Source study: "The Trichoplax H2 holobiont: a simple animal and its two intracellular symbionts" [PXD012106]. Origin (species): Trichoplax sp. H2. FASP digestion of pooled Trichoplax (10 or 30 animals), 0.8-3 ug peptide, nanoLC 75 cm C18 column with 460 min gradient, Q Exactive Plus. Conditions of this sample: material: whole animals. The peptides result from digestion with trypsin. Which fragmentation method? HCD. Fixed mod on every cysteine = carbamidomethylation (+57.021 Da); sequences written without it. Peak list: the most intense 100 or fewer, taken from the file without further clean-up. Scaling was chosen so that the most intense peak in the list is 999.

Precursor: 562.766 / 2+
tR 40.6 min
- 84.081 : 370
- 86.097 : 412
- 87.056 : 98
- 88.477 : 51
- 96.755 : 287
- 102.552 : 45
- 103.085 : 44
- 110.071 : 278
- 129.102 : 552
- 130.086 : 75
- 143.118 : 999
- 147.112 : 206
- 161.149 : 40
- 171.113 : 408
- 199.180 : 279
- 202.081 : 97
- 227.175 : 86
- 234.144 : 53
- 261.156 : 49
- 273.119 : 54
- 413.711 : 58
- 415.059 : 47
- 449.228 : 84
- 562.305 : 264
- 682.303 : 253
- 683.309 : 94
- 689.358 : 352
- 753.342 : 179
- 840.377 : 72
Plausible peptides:
1. AVNSASVM(+15.99)DSK | 0.99
Modified residues: oxidation on M8
Calculated monoisotopic mass: 1123.5179 Da
Precursor neutral mass: 1123.517 Da
Stretches of unproven order: A1-V2, S6-D9
Interpreted peaks: 84.081: imm. K-NH3 | 87.056: imm. N | 129.102: y1-H2O | 130.086: y1-NH3 | 143.118: a2 | 147.112: y1 | 171.113: b2 | 202.081: internal-NS | 234.144: y2 | 273.119: internal-NSA | 682.303: y6 | 683.309: y6 M+1 | 753.342: y7 | 840.377: y8